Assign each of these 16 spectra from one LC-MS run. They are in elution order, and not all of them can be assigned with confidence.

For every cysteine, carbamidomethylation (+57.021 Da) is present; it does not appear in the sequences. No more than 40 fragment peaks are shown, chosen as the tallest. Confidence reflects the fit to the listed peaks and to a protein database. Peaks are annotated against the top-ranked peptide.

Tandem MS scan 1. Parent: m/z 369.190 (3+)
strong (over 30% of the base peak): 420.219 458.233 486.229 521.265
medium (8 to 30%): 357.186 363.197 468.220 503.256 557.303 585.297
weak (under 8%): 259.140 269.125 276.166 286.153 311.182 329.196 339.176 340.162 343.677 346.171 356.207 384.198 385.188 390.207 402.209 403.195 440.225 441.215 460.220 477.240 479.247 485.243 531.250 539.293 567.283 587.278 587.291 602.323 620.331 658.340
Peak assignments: y2 276.166; y3 363.197; y4 420.219; y5 521.265; y6 620.331; b2 286.153; b3 357.186; b4 486.229; b5 585.297; b6^2 343.677; y2-NH3 259.140; y3-NH3 346.171; y4-H2O 402.209; y4-NH3 403.195; y5-H2O 503.256; y6-H2O 602.323; b2-NH3 269.125; b3-H2O 339.176; b3-NH3 340.162; b4-H2O 468.220; b5-H2O 567.283; a3 329.196; a4 458.233; a5 557.303
Putative IDs:
- ERAEVTGSTR [99%]

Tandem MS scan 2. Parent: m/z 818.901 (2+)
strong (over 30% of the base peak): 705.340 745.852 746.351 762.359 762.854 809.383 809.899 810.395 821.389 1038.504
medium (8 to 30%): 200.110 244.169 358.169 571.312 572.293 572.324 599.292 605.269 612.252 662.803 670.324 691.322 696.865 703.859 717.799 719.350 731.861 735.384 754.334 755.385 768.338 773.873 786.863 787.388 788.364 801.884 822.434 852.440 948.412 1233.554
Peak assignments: y7 852.440; y9 1038.504; y12^2 705.340; y13^2 762.359; b5 599.292; b6 670.324; b8 948.412; b11 1233.554; b13^2 745.852; b3-NH3 358.169; b7-NH3 768.338; precursor-H2O^2 809.899; precursor-NH3^2 810.395; b13^2 isotope 746.351; y13^2 isotope 762.854
Putative IDs:
- INFSHADYEGVKEK [99%]

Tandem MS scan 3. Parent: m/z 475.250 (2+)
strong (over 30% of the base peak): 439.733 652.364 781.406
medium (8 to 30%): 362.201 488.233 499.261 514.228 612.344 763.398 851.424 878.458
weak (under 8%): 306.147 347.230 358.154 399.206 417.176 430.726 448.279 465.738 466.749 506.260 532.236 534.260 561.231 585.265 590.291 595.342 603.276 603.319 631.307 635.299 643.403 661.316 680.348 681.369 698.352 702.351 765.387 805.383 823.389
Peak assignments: y3 347.230; y4 448.279; y5 595.342; y6 652.364; y7 781.406; y8 878.458; y8^2 439.733; b6 603.276; b7 702.351; y7-H2O 763.398; y8-H2O^2 430.726; b6-H2O 585.265; internal PEGFT 532.236; internal PEGFTV 631.307
Putative IDs:
- APEGFTVTK [99%]

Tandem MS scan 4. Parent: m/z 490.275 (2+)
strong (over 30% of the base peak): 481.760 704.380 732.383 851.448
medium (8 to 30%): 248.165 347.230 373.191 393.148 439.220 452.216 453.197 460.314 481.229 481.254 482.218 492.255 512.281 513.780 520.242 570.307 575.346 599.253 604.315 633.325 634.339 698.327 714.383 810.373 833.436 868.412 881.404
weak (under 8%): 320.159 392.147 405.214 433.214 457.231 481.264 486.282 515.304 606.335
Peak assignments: y2 248.165; y3 347.230; y4 460.314; y5 575.346; y6 704.380; y7 851.448; b3 405.214; b4 520.242; b5 633.325; b6 732.383; b7 833.436; b6-H2O 714.383; precursor-H2O^2 481.264; precursor-NH3^2 481.760; internal FED 392.147; internal EDLV 457.231
Putative IDs:
- KFEDLVTK [99%]

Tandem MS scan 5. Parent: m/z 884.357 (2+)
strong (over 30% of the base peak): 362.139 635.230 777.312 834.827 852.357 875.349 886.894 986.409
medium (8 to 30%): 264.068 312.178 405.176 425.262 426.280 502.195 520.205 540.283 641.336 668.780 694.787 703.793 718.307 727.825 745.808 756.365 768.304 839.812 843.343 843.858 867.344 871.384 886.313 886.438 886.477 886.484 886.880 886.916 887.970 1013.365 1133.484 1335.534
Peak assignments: y2 312.178; y3 425.262; y4 540.283; y5 641.336; y6 756.365; y7 871.384; y8 986.409; y9 1133.484; y11 1335.534; y12^2 703.793; y13^2 777.312; y14^2 834.827; b3 362.139; b5 520.205; b6 635.230; y12-H2O^2 694.787; y13-H2O^2 768.304; b5-H2O 502.195; b7-CH4SO 718.307; precursor-CH4SO^2 852.357; precursor-H2O^2 875.349
Putative IDs:
- VDM(+15.99)ASDFDDDTDIHR [99%]

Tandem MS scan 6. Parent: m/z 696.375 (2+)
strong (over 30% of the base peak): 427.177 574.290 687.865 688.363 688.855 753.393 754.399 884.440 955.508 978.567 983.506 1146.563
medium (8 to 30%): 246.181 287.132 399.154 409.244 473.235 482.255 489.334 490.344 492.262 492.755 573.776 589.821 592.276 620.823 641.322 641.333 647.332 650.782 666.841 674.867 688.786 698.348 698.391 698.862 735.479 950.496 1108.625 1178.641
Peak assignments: y2 246.181; y3 409.244; b8 753.393; b9 884.440; b10 983.506; b10^2 492.262; b11 1146.563; a10 955.508; precursor-NH3^2 687.865; precursor-NH3^2 isotope 688.363
Putative IDs:
- RPQVGASGMVYVK [90%]

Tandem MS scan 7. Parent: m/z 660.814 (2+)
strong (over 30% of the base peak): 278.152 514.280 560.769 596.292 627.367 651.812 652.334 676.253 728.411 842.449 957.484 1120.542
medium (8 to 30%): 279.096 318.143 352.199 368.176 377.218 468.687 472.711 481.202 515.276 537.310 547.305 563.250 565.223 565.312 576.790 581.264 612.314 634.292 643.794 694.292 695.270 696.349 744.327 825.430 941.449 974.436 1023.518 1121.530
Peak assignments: y2 278.152; y3 377.218; y4 514.280; y5 627.367; y6 728.411; y7 842.449; y8 957.484; y9 1120.542; y9^2 560.769; y10^2 596.292; b8^2 472.711; y7-NH3 825.430; b6-H2O 676.253; precursor-H2O^2 651.812; internal YD 279.096; internal TIH 352.199; internal HVM 368.176
Putative IDs:
- EAYDNTIHVMK [99%]

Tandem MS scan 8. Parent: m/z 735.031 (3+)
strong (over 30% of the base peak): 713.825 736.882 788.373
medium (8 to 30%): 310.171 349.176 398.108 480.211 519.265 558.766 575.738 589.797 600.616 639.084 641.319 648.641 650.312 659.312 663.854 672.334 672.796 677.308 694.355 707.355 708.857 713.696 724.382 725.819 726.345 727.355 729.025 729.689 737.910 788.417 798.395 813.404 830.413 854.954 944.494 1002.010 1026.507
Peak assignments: y6 788.373; y10^2 589.797; b4 480.211; b6 726.345; b15^2 830.413; b12-NH3^2 650.312; precursor-CH4SO^3 713.696; precursor-H2O^3 729.025
Putative IDs:
- HDVQVFIEGPGHVPM(+15.99)HM(+15.99)IK [90%]

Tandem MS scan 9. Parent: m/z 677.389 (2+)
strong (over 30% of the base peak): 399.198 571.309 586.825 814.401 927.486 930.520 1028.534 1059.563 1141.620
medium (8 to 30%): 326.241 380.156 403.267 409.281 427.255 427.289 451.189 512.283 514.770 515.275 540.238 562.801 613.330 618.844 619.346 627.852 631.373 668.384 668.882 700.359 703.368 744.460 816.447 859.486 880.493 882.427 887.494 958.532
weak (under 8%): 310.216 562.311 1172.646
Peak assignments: y3 399.198; y4 512.283; y5 613.330; y6 700.359; y7 814.401; y8 927.486; y9 1028.534; y9^2 514.770; y10 1141.620; y10^2 571.309; y11^2 627.852; b3 326.241; b4 427.289; y10-H2O^2 562.311; y10-NH3^2 562.801; y11-H2O^2 618.844; y11-NH3^2 619.346; b4-H2O 409.281; precursor-H2O^2 668.384; precursor-NH3^2 668.882; y9^2 isotope 515.275
Putative IDs:
- VILTLNSTIHDK [99%]

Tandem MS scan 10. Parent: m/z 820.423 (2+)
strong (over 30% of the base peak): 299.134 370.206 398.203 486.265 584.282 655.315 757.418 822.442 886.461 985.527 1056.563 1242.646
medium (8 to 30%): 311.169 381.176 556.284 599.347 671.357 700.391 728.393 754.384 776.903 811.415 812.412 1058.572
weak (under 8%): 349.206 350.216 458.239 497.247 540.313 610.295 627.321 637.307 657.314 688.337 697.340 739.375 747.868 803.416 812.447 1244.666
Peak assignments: y3 349.206; y4 486.265; y5 599.347; y6 700.391; y7 757.418; y8 886.461; y9 985.527; y10 1056.563; y11 1242.646; y12^2 671.357; y14^2 776.903; b3 299.134; b4 398.203; b5 584.282; b6 655.315; b7 754.384; y7-H2O^2 370.206; b4-NH3 381.176; b6-H2O 637.307; b13-NH3^2 688.337; a5 556.284; a6 627.321; precursor-H2O^2 811.415; internal PNV 311.169; internal PNVW 497.247
Putative IDs:
- SPNVWAVEGTLHTTK [99%]

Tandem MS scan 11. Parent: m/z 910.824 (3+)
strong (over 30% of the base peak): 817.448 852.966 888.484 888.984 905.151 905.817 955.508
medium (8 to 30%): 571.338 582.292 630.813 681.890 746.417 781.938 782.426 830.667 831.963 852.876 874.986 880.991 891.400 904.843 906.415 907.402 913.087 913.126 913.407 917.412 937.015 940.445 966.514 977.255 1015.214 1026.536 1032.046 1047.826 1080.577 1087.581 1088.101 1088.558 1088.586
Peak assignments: y9 955.508; y10 1026.536; y21^2 1080.577; b5 571.338; b12^2 681.890; b13^2 746.417; b14^2 781.938; b15^2 817.448; b16^2 852.966; b17^2 888.484; b18^2 937.015; b7-H2O 782.426; precursor-NH3^3 905.151; b17^2 isotope 888.984
Putative IDs:
- KDTLITQILAHQEAAAAPPAETIAEK [90%]

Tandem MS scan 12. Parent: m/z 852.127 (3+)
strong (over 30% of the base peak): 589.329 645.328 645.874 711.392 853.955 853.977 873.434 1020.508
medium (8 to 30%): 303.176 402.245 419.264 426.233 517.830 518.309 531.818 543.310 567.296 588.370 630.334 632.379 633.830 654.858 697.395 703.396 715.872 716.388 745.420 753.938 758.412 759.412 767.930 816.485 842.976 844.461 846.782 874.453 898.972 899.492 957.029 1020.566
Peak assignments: y3 303.176; y4 402.245; y6 645.328; y7 758.412; y8 873.434; y9 1020.508; y10^2 567.296; b10^2 531.818; b11^2 589.329; b12^2 645.874; b13^2 711.392; b14^2 767.930; b16^2 898.972; b14-NH3^2 759.412
Putative IDs:
- KPKPEQLAGIDIMIFDLQDVGAR [90%]

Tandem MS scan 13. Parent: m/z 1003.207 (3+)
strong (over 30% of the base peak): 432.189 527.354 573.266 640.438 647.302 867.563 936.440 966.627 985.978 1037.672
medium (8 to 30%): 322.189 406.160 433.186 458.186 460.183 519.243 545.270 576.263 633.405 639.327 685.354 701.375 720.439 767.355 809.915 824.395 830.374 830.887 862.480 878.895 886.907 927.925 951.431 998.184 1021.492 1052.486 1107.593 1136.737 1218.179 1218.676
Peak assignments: y5 527.354; y6 640.438; y8 867.563; y9 966.627; y10 1037.672; y11 1136.737; y23^2 1218.179; b4 460.183; b5 573.266; b16^2 886.907; b17^2 936.440; b18^2 985.978; b19^2 1021.492; b17-NH3^2 927.925; a4 432.189; a5 545.270; y23^2 isotope 1218.676
Putative IDs:
- ASDWLSQEENADKIANVVAVNIIPGILK [90%]

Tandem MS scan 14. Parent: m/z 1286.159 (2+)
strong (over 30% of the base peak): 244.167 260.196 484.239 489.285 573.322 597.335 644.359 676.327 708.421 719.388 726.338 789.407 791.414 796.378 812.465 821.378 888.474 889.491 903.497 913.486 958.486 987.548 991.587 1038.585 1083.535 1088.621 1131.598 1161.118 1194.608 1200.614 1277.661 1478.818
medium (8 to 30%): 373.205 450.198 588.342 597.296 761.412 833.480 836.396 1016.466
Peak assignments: y2 244.167; y3 373.205; y5 573.322; y6 644.359; b10 1083.535; precursor-NH3^2 1277.661
Putative IDs:
- YFSGDISSILISQLTNSTASLEPK [60%]
Another precursor seems to contribute: YSPNTIIVVVSNPMDTMTYLALK [z=2] - y2 260.196; b6 676.327; b7 789.407; b8 888.474; b9 987.548

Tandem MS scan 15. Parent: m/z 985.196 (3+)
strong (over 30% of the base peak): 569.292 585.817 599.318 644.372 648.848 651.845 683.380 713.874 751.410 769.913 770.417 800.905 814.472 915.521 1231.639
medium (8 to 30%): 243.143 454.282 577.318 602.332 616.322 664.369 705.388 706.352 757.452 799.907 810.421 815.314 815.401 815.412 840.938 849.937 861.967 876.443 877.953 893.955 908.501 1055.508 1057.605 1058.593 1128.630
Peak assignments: y6 644.372; y7 757.452; y8 814.472; y9 915.521; y11 1057.605; y12 1128.630; b6 569.292; b9 810.421; b7-H2O 664.369
Putative IDs:
- VGDSPIIGAGLFLDNEVGAAAATGLGEAVIR [90%]

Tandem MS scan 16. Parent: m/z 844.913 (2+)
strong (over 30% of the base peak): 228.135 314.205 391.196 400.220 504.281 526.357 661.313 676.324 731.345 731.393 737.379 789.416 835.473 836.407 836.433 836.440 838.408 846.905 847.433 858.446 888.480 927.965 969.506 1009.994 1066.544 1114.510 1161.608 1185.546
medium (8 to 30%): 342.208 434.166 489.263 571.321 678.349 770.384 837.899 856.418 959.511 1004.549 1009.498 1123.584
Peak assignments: y6 770.384; y10 1114.510; y11 1185.546; y13^2 731.345; b2 228.135; b3 391.196; b4 504.281; precursor-NH3^2 836.407
Putative IDs:
- NIYIAGDTALTYDMK [90%]
Another precursor seems to contribute: ILSLVTTAVIEGLSDR [z=2] - b3 314.205; b5 526.357; y6 676.324; y8 888.480; y9 959.511; y11 1161.608

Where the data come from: In terms of species, the sample is from Flavobacterium sp. F52. Conditions of this sample: strain: DSM2064 (UW101); material: whole cells; medium: minimal A medium with xyloglucan. Proteolytic enzyme: trypsin. MS used: Orbitrap Fusion.